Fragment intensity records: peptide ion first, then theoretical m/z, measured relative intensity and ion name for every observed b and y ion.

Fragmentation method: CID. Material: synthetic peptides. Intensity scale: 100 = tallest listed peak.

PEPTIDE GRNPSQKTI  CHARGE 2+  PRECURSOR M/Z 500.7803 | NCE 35
214.130 2 b(2)
233.150 13 y(2)
328.173 6 b(3)
361.245 5 y(3)
384.709 7 b(7)(2+)
425.226 1 b(4)
435.233 100 b(8)(2+)
489.303 1 y(4)
512.258 6 b(5)
640.316 35 b(6)
673.388 3 y(6)
768.411 58 b(7)
787.431 2 y(7)

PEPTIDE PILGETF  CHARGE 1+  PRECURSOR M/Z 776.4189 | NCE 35
267.134 7 y(2)
324.228 19 b(3)
381.250 11 b(4)
453.198 8 y(4)
510.292 62 b(5)
566.282 50 y(5)
611.340 100 b(6)
679.366 2 y(6)

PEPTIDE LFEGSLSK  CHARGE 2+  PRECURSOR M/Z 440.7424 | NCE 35
234.145 8 y(2)
261.160 36 b(2)
384.200 3 y(7)(2+)
390.202 6 b(3)
434.261 2 y(4)
491.282 18 y(5)
620.325 100 y(6)
767.393 11 y(7)

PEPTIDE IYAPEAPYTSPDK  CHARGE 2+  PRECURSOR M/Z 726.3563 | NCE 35
277.155 29 b(2)
348.192 29 b(3)
359.193 4 y(3)
446.225 4 y(4)
547.272 2 y(5)
552.764 59 y(10)(2+)
574.287 3 b(5)
588.283 76 y(11)(2+)
645.324 12 b(6)
669.814 3 y(12)(2+)
807.388 19 y(7)
878.425 8 y(8)
905.440 1 b(8)
1006.488 3 b(9)
1007.468 3 y(9)
1093.520 3 b(10)
1104.521 100 y(10)
1175.558 33 y(11)

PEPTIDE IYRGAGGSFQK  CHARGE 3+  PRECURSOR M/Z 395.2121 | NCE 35
147.113 2 y(1)
255.140 2 y(4)(2+)
277.155 2 b(2)
281.161 2 b(5)(2+)
283.650 2 y(5)(2+)
312.161 2 y(6)(2+)
381.698 1 b(8)(2+)
422.240 4 y(3)
454.241 19 y(9)(2+)
455.233 7 b(9)(2+)
509.272 4 y(4)
519.262 4 b(10)(2+)
535.773 100 y(10)(2+)
561.314 5 b(5)
566.293 3 y(5)
618.336 2 b(6)
623.315 7 y(6)
762.389 1 b(8)